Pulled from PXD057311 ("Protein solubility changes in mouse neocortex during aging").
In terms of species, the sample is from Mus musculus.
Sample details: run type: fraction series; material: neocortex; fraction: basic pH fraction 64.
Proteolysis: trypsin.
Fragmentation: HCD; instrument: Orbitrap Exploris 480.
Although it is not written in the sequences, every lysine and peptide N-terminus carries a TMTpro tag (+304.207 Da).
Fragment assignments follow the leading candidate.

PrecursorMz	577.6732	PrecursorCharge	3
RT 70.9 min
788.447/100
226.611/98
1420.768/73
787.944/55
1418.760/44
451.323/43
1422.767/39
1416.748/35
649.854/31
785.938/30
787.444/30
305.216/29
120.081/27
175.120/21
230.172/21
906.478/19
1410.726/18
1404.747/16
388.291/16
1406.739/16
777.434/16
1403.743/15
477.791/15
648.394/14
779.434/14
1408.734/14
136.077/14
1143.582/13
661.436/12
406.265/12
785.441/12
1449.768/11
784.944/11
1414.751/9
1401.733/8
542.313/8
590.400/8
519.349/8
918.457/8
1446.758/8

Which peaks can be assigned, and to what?
m/z 451.323: y1 +K
m/z 477.791: y5(2+)
m/z 542.313: y6(2+) +E
m/z 406.265: b1 +T
m/z 519.349: b2 +L
m/z 648.394: b3 +E
m/z 777.434: b4 +E
m/z 906.478: b5 +E
m/z 590.400: y2-NH3
m/z 661.436: y3-NH3
m/z 120.081: imm(F)
m/z 305.216: intact tag

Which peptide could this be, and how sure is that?
TLEEEFARK - 0.99

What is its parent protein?
STE20-like serine/threonine-protein kinase (Slk, O54988), residues 1186 to 1194.

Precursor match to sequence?
The computed m/z is 577.6693; the error is therefore +6.8 ppm.